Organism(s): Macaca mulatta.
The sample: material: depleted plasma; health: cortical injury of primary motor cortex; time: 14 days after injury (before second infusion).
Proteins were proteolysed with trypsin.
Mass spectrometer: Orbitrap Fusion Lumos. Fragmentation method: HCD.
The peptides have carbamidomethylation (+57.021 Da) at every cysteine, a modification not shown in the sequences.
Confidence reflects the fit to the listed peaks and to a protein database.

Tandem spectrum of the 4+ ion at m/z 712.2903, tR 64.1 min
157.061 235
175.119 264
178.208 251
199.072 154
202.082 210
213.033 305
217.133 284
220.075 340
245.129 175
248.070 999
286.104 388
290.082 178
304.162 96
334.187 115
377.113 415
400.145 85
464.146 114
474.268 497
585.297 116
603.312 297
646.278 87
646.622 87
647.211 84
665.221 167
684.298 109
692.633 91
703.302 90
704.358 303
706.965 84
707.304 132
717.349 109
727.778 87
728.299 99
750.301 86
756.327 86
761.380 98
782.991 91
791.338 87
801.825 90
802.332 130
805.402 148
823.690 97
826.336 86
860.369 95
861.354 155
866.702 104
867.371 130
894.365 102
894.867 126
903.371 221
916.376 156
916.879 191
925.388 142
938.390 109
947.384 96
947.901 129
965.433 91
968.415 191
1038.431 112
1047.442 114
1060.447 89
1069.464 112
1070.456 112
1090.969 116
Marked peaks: [(175.119, "y(1)"), (304.162, "y(2)"), (474.268, "y(4)"), (603.312, "y(5)"), (704.358, "y(6)"), (805.402, "y(7)"), (965.433, "y(8)"), (248.070, "b(2)"), (377.113, "b(3)"), (464.146, "b(4)"), (665.221, "b(6)"), (585.297, "y(5)-H2O"), (647.211, "b(6)-H2O"), (220.075, "a(2)"), (334.187, "internal-PVH")]
Assignment: SCESNSPFPVHPGTAECCTTEGLER plus an aluminium ion in place of three protons (+23.958 Da), site not determined [highly likely]
Protein match: Vitamin D-binding protein (GC, F6WR51)